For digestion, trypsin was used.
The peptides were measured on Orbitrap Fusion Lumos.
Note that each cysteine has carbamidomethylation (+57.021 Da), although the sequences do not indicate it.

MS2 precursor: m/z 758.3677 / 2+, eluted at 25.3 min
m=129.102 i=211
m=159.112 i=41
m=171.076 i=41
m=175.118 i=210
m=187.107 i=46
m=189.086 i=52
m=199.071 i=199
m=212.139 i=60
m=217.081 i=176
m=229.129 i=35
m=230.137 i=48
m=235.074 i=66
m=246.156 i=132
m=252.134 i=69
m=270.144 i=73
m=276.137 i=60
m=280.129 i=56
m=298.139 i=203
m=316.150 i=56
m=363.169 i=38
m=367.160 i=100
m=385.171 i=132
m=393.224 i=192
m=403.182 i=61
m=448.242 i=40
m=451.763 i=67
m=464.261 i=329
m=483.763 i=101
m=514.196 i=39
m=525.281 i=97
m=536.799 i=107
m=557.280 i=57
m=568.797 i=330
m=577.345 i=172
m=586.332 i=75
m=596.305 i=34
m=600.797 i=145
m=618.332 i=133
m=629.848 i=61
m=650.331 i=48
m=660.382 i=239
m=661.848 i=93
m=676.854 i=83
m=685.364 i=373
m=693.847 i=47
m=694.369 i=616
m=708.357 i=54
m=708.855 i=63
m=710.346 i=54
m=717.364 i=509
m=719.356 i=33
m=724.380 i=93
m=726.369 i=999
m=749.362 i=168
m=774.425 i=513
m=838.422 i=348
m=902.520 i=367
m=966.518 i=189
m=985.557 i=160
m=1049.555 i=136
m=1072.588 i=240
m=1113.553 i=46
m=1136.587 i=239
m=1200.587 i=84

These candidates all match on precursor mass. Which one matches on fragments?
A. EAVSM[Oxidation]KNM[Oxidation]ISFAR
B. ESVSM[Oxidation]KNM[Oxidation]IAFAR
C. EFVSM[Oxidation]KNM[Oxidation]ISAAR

B; ESVSM[Oxidation]KNM[Oxidation]IAFAR.

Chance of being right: 99%
Labelled peaks: y1 = 175.12, a2 = 189.09, b2-18 = 199.07, b2 = 217.08, y2-17 = 229.13, y2 = 246.16, b3-18 = 298.14, b3 = 316.15, internal SM[Oxidation]K = 363.17, b4-18 = 385.17, y3 = 393.22, b4 = 403.18, y8-64^2 = 451.76, y4 = 464.26, y8^2 = 483.76, y9-64^2 = 525.28, y9^2 = 557.28, y10-64^2 = 568.80, y5 = 577.35, y10^2 = 600.80, y11-64^2 = 618.33, y11^2 = 650.33, y6-64 = 660.38, y12-64^2 = 661.85, y12^2 = 693.85, y6 = 724.38, precursor-64^2 = 726.37, precursor-18^2 = 749.36, y7-64 = 774.43, y7 = 838.42, y8-64 = 902.52, y8 = 966.52, y9-64 = 1049.56, y9 = 1113.55, y10-64 = 1136.59, y10 = 1200.59